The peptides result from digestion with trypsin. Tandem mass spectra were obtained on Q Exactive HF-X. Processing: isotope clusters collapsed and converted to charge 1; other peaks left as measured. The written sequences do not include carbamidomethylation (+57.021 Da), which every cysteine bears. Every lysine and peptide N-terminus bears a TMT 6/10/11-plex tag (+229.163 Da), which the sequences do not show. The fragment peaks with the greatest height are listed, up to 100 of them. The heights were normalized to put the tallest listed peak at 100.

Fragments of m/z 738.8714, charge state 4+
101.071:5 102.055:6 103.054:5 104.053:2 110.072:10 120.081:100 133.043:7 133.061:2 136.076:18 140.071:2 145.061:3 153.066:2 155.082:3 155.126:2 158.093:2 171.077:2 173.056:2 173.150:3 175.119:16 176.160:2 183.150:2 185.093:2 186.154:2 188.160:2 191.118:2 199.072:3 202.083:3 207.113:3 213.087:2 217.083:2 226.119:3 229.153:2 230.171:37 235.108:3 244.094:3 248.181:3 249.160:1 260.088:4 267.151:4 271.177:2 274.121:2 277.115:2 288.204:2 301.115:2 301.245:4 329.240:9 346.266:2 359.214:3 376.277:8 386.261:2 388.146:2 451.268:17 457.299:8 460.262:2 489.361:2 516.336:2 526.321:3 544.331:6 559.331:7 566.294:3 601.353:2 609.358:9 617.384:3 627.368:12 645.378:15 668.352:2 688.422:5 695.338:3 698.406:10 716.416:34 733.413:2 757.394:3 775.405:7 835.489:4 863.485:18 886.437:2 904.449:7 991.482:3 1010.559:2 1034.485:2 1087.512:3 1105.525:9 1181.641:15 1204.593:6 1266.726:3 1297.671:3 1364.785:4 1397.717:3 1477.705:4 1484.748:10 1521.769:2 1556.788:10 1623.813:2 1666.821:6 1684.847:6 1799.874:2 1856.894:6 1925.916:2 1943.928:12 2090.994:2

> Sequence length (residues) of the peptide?
A total of 22 residues.

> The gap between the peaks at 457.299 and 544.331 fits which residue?
The gap amounts to 87.032; the matching residue is serine (S) at residue mass 87.032.

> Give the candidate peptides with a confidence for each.
* VQSTAFFSGDQASTDKEEDYIR, 0.99

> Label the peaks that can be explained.
y1: 175.119
y2: 288.204
y3: 451.268
y4: 566.294
y5: 695.338
y7: 1181.641
y10: 1484.748
b1: 329.240
b2: 457.299
b3: 544.331
b4: 645.378
b5: 716.416
b6: 863.485
b7: 1010.559
y1-NH3: 158.093
y2-NH3: 271.177
y12-NH3: 1666.821
b3-H2O: 526.321
b4-H2O: 627.368
b5-H2O: 698.406
a1: 301.245
a3: 516.336
a4: 617.384
a5: 688.422
a6: 835.489
int. SG: 145.061
int. GD: 173.056
int. TD-H2O: 199.072
int. FS-CO: 207.113
int. TD: 217.083
int. FS: 235.108
int. DQ: 244.094
int. SGD: 260.088
int. GDQ: 301.115
int. SGDQ: 388.146
imm. Q: 101.071
imm. E: 102.055
imm. F: 120.081
imm. Y: 136.076
whole tag: 230.171

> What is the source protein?
Ribonuclease H2 subunit B (RNASEH2B, Q5TBB1), residues 189 to 210.